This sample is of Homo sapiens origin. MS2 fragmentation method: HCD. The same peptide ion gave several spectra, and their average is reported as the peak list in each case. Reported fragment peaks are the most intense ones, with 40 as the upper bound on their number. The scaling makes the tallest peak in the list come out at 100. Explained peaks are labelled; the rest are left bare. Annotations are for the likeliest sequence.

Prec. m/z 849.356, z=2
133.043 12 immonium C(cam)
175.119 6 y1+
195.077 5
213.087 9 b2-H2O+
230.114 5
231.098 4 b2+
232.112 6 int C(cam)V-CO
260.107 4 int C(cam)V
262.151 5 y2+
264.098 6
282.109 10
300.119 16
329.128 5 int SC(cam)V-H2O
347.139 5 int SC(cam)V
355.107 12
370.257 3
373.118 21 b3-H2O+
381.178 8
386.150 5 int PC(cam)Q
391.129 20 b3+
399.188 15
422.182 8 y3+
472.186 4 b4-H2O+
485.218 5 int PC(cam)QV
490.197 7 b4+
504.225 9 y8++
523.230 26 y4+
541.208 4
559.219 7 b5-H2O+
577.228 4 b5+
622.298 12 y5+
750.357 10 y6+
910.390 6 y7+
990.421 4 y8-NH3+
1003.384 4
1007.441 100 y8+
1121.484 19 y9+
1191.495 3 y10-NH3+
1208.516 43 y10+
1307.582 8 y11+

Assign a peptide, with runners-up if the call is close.
(ac)-TSC(cam)VSNPC(cam)QVTC(cam)SR
Conf.: very high
Other possibilities: none in contention

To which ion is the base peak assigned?
m/z 1007.441 is assigned as y8+, that is, the last 8 residues (PCQVTCSR), charge 1+.

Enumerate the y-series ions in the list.
y1, y2, y3, y4, y5, y6, y7, y8, y9, y10 and y11.

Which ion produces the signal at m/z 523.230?
Peak at m/z 523.230, assigned y4+: the last 4 residues (TCSR), charge 1+.